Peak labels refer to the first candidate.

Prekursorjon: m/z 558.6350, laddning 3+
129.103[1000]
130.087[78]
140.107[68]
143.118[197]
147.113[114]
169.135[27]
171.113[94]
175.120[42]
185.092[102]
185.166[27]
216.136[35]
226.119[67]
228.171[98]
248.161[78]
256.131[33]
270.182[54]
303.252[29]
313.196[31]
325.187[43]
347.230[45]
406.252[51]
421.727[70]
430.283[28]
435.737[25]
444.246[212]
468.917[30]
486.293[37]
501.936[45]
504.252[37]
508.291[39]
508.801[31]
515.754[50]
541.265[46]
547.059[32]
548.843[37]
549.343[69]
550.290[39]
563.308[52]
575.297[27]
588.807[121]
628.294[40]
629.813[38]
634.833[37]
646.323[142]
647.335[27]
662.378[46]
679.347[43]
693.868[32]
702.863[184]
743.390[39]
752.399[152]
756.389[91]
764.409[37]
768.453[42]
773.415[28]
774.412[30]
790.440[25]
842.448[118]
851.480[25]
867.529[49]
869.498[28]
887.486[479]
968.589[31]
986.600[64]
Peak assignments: [(147.11, "y_1 +K"), (406.25, "y_3 +MK"), (588.81, "y_10 2+"), (646.32, "y_11 2+ +D"), (702.86, "y_12 2+ +L"), (752.40, "y_13 2+ +V"), (501.94, "y_13 3+"), (171.11, "b_2 +GL"), (270.18, "b_3 +V"), (634.83, "b_12 2+"), (764.41, "b_14 2+ +MK"), (129.10, "y_1-H2O"), (130.09, "y_1-NH3"), (504.25, "y_4-NH3"), (693.87, "y_12-H2O 2+"), (743.39, "y_13-H2O 2+"), (143.12, "a_2")]
Top hit: GLVLDHGARHPDMKK
Estimated confidence: 90%
Molecular formula: C72H120N24O20S
Calculated mass: 1672.8831 Da
Error: +0.0 ppm
Precursor neutral mass: 1672.883 Da
Residues whose order the peaks leave open: G1-L2, H6-D12, M13-K14

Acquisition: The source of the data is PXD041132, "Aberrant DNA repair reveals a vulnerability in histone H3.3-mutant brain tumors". The sample material stems from Homo sapiens. Sample details: strain: U2OS; material: cells (histone gel bands from total extract). Proteolysis was carried out with trypsin. Data were collected with HCD fragmentation on Q Exactive HF.